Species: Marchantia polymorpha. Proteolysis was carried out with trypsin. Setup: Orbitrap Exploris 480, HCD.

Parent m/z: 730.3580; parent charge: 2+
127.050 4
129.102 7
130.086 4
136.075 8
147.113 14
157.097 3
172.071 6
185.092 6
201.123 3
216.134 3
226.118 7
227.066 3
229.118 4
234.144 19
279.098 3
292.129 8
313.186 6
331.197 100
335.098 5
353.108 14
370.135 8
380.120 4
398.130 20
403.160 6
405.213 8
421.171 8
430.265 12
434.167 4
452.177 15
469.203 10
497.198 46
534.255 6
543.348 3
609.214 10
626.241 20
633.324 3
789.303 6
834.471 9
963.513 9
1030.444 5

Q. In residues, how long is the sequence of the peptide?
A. 13 residues long.

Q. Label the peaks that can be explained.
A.
- 129.102: y1-H2O
- 130.086: y1-NH3
- 136.075: immonium Y
- 147.113: y1
- 157.097: int(PS-CO)
- 172.071: int(GN)
- 185.092: int(PS)
- 201.123: int(VE-CO)
- 216.134: y2-H2O
- 227.066: b2
- 229.118: int(VE)
- 234.144: y2
- 292.129: int(YQ)
- 313.186: y3-H2O
- 331.197: y3
- 370.135: a4
- 380.120: b4-H2O
- 398.130: b4
- 403.160: int(EYQ-H2O)
- 405.213: int(YQL)
- 421.171: int(EYQ)
- 430.265: y4
- 469.203: a5
- 497.198: b5
- 534.255: int(EYQL)
- 543.348: y5
- 609.214: b6-NH3
- 626.241: b6
- 789.303: b7
- 834.471: y7
- 963.513: y8
- 1030.444: b9

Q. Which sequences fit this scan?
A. (pyro)-QDGNVEYQLVPSK
Estimated confidence: confident, 99%
Could also be: none in contention

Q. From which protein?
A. Uncharacterized protein (Mp_3g19350, A0AAF6B2I9), residues 80 to 92; number of other genes with the same peptide: 1.